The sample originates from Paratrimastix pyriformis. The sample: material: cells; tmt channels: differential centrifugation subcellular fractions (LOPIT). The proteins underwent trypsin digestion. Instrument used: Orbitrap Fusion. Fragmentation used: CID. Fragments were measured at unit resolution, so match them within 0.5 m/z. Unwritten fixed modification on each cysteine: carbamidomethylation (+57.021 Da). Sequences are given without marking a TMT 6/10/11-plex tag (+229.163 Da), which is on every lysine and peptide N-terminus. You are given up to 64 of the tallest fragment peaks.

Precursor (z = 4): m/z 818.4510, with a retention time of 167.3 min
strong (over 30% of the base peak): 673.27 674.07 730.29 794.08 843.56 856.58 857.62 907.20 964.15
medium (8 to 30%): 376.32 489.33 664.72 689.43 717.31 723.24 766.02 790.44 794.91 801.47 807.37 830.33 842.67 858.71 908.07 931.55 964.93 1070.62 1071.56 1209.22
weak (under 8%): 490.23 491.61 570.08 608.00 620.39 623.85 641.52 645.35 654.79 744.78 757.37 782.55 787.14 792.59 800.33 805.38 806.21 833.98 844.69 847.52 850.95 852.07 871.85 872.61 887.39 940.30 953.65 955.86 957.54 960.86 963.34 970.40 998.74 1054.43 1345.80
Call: FIGPLVPM[Oxidation]LDENLGALPPAVEESM[Oxidation]LK
Confidence: 99%
Runners-up: none close
Molecular formula: C143[13C]8H246N30[15N]2O43S2 | Calculated monoisotopic mass: 3269.7697 Da | Precursor error: +1.6 ppm | Share of listed intensity explained: 36% | Backbone bonds with an ion: 9 of 25 | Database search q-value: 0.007 | From protein: Ubiquitinconjugating enzyme subfamily protein (PAPYR_6789, A0ABQ8UK41) | Position in protein: 458-483 | Organism: Paratrimastix pyriformis | Measured neutral mass: 3269.775 Da
Identified fragments:
376.32  y1
489.33  y2
673.27  y10^2+
723.24  y4
730.29  y11^2+
757.37  b5
794.08  y13^2+
833.98  b13-H2O^2+
856.58  b6
857.62  b6 13C
907.20  b15^2+
953.65  b7
1345.80  y10